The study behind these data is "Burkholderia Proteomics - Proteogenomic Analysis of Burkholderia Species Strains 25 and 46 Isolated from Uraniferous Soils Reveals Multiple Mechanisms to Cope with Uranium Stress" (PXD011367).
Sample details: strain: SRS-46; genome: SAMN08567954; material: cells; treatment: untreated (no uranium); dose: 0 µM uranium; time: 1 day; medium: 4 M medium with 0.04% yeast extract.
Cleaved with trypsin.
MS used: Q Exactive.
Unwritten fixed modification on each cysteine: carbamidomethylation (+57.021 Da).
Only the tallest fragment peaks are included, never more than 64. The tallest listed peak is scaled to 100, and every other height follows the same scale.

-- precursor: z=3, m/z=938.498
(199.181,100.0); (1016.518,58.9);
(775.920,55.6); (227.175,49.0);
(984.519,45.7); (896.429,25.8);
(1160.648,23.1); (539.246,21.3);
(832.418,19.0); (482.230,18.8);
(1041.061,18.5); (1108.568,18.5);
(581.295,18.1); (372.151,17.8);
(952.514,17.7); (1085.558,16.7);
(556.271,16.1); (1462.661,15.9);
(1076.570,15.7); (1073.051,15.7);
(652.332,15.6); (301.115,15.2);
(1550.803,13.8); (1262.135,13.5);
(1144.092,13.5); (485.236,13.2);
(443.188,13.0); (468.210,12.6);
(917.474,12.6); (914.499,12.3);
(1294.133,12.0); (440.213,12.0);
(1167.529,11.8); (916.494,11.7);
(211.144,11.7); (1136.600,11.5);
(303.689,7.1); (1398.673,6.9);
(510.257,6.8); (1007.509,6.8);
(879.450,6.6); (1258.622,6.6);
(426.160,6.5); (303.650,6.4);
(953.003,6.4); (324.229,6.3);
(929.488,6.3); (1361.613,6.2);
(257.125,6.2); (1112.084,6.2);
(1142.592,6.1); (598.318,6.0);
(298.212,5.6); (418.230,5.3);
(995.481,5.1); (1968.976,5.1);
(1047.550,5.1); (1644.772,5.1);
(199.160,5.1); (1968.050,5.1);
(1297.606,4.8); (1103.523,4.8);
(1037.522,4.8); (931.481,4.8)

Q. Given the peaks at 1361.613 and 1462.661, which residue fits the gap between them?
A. The gap equals 101.048 and corresponds to threonine (T), which has a residue mass of 101.048.

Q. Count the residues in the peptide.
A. A total of 27 residues.

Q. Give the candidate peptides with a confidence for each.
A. {"LIADNAALPIIFVTGHGDVPM[Oxidation]AVSTM[Oxidation]K": "near certain, 99%"}

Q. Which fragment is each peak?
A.
199.18  a2
211.14  internal LP
227.18  b2
257.13  internal NAA
298.21  b3
301.12  internal ADN
324.23  internal LPI
372.15  internal ADNA
418.23  y4-CH4SO
482.23  y4
510.26  b5-NH3
581.30  y5
598.32  b6
652.33  y6
832.42  y8-CH4SO
896.43  y8
984.52  y19-CH4SO 2+
995.48  y9
1007.51  y19-H2O 2+
1016.52  y19 2+
1041.06  y20-CH4SO 2+
1073.05  y20 2+
1076.57  y21-CH4SO 2+
1108.57  y21 2+
1144.09  y22 2+
1167.53  y11
1258.62  y24 2+
1294.13  y25 2+
1361.61  y13
1398.67  y14-CH4SO
1462.66  y14

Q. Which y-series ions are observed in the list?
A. y4, y5, y6, y8, y9, y11, y13, y14, y19, y20, y21, y22, y24 and y25.

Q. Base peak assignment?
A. The ion at m/z 199.181 is a2, corresponding to the first 2 residues (LI), charge 1+, minus CO.

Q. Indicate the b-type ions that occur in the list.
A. b2, b3 and b6.